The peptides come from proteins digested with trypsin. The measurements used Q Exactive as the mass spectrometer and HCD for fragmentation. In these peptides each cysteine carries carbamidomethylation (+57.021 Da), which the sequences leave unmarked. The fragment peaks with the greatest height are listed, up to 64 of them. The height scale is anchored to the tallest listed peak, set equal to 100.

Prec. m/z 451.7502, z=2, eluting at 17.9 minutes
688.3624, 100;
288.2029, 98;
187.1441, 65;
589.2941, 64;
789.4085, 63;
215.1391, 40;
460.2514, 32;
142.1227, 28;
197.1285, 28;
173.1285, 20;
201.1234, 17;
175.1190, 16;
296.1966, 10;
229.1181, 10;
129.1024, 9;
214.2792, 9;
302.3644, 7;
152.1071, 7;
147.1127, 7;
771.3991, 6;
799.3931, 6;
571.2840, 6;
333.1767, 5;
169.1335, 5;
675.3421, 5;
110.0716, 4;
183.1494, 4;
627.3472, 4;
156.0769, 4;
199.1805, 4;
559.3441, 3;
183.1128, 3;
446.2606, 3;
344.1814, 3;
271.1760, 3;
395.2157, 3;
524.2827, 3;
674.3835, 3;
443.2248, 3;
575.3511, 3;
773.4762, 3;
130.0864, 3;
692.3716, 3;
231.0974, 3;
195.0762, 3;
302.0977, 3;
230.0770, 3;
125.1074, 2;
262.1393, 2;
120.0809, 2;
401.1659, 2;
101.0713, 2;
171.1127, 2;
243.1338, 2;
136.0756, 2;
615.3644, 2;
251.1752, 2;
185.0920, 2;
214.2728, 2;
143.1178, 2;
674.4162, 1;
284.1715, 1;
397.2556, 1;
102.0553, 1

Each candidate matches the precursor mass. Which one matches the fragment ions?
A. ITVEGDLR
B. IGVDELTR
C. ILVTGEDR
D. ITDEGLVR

Best fit: A
Matched fragment ions of the b and y series: 7 for A, 5 for B, 3 for C and 5 for D.

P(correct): 99%
Fragment annotation: imm E = 102.0553, int(TV-CO) = 173.1285, y1 = 175.1190, int(TV-H2O) = 183.1128, a2 = 187.1441, b2-H2O = 197.1285, int(TV) = 201.1234, b2 = 215.1391, int(VE) = 229.1181, y2-NH3 = 271.1760, y2 = 288.2029, b3-H2O = 296.1966, int(EGD) = 302.0977, int(VEGD) = 401.1659, y4-NH3 = 443.2248, y4 = 460.2514, y5-H2O = 571.2840, y5 = 589.2941, y6 = 688.3624, y7-H2O = 771.3991, y7 = 789.4085